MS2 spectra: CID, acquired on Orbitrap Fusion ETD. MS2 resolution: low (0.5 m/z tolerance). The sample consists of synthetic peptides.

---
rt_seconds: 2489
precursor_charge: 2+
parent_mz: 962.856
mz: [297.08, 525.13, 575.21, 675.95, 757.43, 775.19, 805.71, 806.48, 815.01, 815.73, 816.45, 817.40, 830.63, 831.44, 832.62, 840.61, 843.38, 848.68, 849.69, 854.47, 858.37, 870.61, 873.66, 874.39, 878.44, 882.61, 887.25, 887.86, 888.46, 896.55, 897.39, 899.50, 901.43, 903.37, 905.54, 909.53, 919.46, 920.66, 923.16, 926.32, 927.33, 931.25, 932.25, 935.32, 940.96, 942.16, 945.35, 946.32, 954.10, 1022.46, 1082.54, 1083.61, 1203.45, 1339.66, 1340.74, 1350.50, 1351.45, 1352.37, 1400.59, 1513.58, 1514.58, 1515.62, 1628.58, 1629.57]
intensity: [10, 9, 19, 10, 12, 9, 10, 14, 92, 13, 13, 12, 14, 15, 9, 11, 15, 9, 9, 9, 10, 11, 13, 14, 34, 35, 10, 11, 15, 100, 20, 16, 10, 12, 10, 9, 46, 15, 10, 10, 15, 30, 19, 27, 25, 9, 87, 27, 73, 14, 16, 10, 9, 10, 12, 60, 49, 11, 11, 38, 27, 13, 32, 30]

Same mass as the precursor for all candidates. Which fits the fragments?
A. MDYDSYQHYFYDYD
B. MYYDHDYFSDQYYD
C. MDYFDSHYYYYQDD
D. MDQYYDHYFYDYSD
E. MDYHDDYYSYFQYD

A, that is, MDYDSYQHYFYDYD.

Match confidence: 99%
Interpreted peaks: 297.08: y2 | 525.13: b4 | 575.21: y4 | 675.95: b10++ | 757.43: b11++ or b6-H2O | 775.19: b6 | 815.01: b12++ | 896.55: b13++ | 903.37: b7 | 954.10: precursor-H2O++ | 1022.46: y7 | 1203.45: b9 | 1350.50: b10 | 1351.45: b10 iso1 | 1400.59: y10 | 1513.58: b11 | 1514.58: b11 iso1 | 1628.58: b12 | 1629.57: b12 iso1